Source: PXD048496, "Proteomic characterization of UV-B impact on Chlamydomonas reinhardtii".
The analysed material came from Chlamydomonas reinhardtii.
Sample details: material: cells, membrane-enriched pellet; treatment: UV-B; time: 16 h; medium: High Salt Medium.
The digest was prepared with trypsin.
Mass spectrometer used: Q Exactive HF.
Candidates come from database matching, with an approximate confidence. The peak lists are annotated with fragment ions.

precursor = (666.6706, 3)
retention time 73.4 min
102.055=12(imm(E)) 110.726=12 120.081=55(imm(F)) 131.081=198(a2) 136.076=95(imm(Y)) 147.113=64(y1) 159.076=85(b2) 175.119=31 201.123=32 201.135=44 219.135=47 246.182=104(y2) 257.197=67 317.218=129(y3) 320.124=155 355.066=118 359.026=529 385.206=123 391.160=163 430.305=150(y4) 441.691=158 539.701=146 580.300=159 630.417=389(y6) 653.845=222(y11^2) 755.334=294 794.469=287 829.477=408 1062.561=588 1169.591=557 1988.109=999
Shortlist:
  SAQEYLHNDFYSLLAVK (probable, 90%)
Molecular formula: C92H136N22O28
Theoretical neutral mass: 1996.9894 Da
Taxon: Chlamydomonas reinhardtii
Measured neutral mass: 1996.990 Da